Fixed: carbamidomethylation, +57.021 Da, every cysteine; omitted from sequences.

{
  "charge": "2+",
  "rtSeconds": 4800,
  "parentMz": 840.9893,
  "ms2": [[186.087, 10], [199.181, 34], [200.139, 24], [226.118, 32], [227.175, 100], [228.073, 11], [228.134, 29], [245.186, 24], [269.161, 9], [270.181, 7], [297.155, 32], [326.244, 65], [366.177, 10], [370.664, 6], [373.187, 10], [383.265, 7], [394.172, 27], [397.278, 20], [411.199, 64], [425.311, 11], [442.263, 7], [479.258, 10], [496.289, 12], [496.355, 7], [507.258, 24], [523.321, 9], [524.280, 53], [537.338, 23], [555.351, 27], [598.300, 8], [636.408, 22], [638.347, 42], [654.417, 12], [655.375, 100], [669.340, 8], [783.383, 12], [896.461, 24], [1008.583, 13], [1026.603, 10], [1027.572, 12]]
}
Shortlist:
  LLVVAGTPFGAPGAANLL	90%
Mods: none
Theoretical neutral mass: 1679.9610 Da
Error: +1.8 ppm
Intensity explained: 73%
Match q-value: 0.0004
Protein match: Pyruvate kinase (CCNA_02130, A0A0H3C915)
Position in protein: 447-464
Peptide ends: one end was not made by the enzyme
Residues whose order the peaks leave open: G6-T7, P8-A11, P12-N16
Annotated peaks: {"245.186": "y2", "655.375": "y7", "227.175": "b2", "326.244": "b3", "425.311": "b4", "496.355": "b5", "654.417": "b7", "1026.603": "b11", "638.347": "y7-NH3", "636.408": "b7-H2O", "1008.583": "b11-H2O", "199.181": "a2", "186.087": "int(AN)", "200.139": "int(NL-CO)", "226.118": "int(GAP)", "228.134": "int(NL)", "270.181": "int(VVA)", "297.155": "int(APGA)", "373.187": "int(PFGA)", "383.265": "int(LVVA)", "411.199": "int(PGAAN)", "524.280": "int(PGAANL)"}

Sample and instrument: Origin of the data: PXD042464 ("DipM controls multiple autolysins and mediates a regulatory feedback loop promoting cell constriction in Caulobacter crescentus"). The sample comes from Caulobacter vibrioides. Conditions of this sample: strain: NA1000 derivative; material: cells; extract: anti-FLAG co-immunoprecipitation after formaldehyde crosslinking. Protein digestion was performed with trypsin. MS/MS on Q Exactive Plus, fragmentation by HCD.